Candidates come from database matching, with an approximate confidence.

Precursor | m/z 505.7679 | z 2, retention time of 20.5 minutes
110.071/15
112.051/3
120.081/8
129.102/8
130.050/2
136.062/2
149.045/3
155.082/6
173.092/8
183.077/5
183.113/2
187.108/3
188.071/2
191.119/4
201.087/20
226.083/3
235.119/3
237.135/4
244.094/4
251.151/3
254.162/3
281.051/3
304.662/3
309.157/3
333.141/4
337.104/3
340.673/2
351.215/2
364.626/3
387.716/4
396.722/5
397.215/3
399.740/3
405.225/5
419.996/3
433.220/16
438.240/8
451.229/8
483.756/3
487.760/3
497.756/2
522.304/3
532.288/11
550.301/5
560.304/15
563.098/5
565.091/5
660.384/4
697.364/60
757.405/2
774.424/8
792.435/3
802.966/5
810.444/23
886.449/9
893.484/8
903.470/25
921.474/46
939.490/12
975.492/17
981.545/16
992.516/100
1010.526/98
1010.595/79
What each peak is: 110.07 [H immonium], 173.09 [a2], 183.08 [b2-H2O], 201.09 [b2], 333.14 [y3], 340.67 [y6-NH3++], 387.72 [b7-H2O++], 396.72 [b7++], 397.22 [y7-NH3++], 433.22 [b4-H2O], 451.23 [b4], 522.30 [a5], 532.29 [b5-H2O], 550.30 [b5], 560.30 [y5], 660.38 [b6-H2O], 697.36 [y6], 774.42 [b7-H2O], 792.44 [b7], 810.44 [y7], 893.48 [a8], 903.47 [b8-H2O], 921.47 [b8], 1010.53 [prec]
Best candidate: EALHVKNEA (99%)
Elemental formula: C43H71N13O15 | Calculated monoisotopic mass: 1009.5193 Da | Precursor error: +2.0 ppm | Share of listed intensity explained: 53% | Bond coverage: 7 of 8 | Protein's organism: Homo sapiens | Order not fixed by the main ion series: E1-A2

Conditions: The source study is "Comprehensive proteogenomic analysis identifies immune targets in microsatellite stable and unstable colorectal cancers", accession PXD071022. The biological source of the sample is Homo sapiens. The sample: material: primary tumor tissue (colon); clinical group: colorectal adenocarcinoma; extract: HLA class I peptides (W6/32 immunoprecipitation). These are peptides measured without any protease digest. Spectra from Orbitrap Ascend.